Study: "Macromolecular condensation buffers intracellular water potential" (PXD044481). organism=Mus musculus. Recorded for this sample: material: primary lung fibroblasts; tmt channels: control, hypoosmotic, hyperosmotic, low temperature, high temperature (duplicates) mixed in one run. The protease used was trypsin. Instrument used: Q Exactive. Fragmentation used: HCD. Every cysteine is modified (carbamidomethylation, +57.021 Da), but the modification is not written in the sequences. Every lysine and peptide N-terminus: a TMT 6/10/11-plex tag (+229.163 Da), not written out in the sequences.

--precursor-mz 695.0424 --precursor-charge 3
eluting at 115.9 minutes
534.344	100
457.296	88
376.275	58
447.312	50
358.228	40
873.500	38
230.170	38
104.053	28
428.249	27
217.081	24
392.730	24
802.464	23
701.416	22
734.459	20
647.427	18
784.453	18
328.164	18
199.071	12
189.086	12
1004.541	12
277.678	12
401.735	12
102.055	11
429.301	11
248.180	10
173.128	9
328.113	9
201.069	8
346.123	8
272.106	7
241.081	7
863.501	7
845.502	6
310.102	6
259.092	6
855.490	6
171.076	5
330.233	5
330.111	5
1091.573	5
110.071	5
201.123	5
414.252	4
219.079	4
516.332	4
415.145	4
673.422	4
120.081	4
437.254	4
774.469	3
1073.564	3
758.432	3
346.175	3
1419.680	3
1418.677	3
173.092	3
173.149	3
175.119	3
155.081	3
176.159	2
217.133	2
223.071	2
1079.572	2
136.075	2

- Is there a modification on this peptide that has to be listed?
  No, none to report.

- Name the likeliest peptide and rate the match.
  QVPFTAMSEESISAK - 99%

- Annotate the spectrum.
  immonium E: 102.06
immonium M: 104.05
immonium F: 120.08
int(TA-H2O): 155.08
int(TA): 173.09
int(SI-CO): 173.13
int(SE-CO): 189.09
int(SE-H2O): 199.07
int(MS-H2O): 201.07
int(SI): 201.12
int(SE): 217.08
int(MS): 219.08
whole tag: 230.17
int(EE-H2O): 241.08
int(EE): 259.09
int(SEE-H2O): 328.11
int(PFT-H2O): 328.16
a1+: 330.23
int(SEE): 346.12
int(PFT): 346.18
b1+: 358.23
y1+: 376.28
a2+: 429.30
y2+: 447.31
b2+: 457.30
y3-H2O+: 516.33
y3+: 534.34
y4+: 647.43
a4+: 673.42
b4+: 701.42
y5+: 734.46
a5+: 774.47
b5-H2O+: 784.45
b5+: 802.46
a6+: 845.50
b6-H2O+: 855.49
y6+: 863.50
b6+: 873.50
b7+: 1004.54
b8-H2O+: 1073.56
y8+: 1079.57
b8+: 1091.57
b11-H2O+: 1418.68
b11-H2O+ M+1: 1419.68

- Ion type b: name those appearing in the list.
  b1, b2, b4, b5, b6, b7 and b8.

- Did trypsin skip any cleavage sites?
  None present.